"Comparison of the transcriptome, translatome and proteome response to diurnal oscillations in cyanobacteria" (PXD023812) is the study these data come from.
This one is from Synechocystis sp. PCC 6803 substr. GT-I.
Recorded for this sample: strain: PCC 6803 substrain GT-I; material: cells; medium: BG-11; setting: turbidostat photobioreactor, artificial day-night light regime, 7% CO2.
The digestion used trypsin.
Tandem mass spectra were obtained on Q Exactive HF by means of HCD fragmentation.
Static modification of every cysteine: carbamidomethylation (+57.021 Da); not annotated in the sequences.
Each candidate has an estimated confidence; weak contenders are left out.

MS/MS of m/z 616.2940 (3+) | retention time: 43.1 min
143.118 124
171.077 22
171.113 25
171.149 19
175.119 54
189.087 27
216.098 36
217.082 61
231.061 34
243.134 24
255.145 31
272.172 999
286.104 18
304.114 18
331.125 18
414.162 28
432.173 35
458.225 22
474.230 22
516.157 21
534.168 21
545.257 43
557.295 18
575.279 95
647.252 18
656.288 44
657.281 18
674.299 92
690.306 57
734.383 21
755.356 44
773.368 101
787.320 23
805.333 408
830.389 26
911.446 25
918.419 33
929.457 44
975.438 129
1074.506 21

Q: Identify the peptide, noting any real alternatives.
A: TDSQLEVVGIN[Deamidated]DTSDPR (confidence 0.99)

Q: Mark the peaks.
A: int. GI-CO at 143.118, int. GI at 171.113, y1 at 175.119, a2 at 189.087, int. SQ at 216.098, b2 at 217.082, int. N[Deamidated]D at 231.061, int. LE at 243.134, y2-NH3 at 255.145, y2 at 272.172, b3-H2O at 286.104, b3 at 304.114, int. DSQ at 331.125, b4-H2O at 414.162, b4 at 432.173, int. SQLE at 458.225, y4 at 474.230, b5 at 545.257, y5 at 575.279, b6-H2O at 656.288, b6 at 674.299, y6 at 690.306, b7-H2O at 755.356, b7 at 773.368, y7-H2O at 787.320, y7 at 805.333, b9-H2O at 911.446, y8 at 918.419, b9 at 929.457, y9 at 975.438, y10 at 1074.506

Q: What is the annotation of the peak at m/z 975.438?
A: It is y9 at m/z 975.438: the last 9 residues (GINDTSDPR), charge 1+.